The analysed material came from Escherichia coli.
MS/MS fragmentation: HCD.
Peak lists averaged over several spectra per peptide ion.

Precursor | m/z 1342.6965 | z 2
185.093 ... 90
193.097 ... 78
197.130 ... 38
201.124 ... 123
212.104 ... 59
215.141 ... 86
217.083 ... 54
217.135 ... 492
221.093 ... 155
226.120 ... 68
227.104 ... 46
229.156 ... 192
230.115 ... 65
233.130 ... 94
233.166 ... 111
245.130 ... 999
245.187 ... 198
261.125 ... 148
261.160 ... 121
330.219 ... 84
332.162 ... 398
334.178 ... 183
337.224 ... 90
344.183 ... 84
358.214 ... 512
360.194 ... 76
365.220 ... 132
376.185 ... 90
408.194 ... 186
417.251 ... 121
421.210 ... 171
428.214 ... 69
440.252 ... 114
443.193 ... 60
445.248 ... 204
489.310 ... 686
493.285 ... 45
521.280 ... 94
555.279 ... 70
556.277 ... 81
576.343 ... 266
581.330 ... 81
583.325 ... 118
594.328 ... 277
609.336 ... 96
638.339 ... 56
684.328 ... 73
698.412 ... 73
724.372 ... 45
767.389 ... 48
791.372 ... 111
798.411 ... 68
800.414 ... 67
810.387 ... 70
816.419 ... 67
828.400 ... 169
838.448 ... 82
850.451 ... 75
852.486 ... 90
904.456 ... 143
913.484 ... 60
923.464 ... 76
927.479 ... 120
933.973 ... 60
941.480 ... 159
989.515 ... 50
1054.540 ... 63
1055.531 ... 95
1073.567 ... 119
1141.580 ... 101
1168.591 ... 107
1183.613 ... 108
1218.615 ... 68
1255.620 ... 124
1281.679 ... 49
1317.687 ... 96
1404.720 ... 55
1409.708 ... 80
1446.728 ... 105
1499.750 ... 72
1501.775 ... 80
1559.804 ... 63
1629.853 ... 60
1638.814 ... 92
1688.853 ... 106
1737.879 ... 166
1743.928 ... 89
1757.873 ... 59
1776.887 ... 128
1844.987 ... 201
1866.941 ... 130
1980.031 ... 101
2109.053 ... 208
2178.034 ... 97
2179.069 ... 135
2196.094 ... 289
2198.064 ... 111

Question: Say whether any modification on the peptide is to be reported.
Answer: Negative.

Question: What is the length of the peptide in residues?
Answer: 24 residues long.

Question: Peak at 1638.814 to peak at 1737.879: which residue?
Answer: The distance between the peaks is 99.065, which fits the residue mass of valine (V), 99.068.

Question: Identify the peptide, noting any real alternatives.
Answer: GYLSPYFINKPETGAVELESPFIL
Certainty: near certain

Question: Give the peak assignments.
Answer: 193.097: a2; 212.104: int(TGA-18); 221.093: b2; 230.115: int(TGA); 245.187: y2; 332.162: int(SPF); 334.178: b3; 358.214: int(PFI); 408.194: int(PYF); 421.210: b4; 445.248: int(SPFI); 489.310: y4; 521.280: int(PYFI); 555.279: int(PETGAV); 576.343: y5; 810.387: b7-18; 828.400: b7; 913.484: a8; 923.464: b8-18; 933.973: b17^2; 941.480: b8; 1055.531: b9; 1183.613: b10; 1404.720: y13; 1409.708: b12; 1501.775: y14; 1629.853: y15; 1638.814: b15; 1737.879: b16; 1743.928: y16; 1866.941: b17; 1980.031: b18; 2109.053: b19; 2178.034: b20-18; 2179.069: b20-17; 2196.094: b20

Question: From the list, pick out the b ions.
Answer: b2, b3, b4, b7, b8, b9, b10, b12, b15, b16, b17, b18, b19 and b20.

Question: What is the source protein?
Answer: Chaperonin GroEL (groEL, P0A6F5), residues 198 to 221.

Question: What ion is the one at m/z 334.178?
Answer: m/z 334.178 is labelled b3, which refers to the first 3 residues (GYL), charge 1+.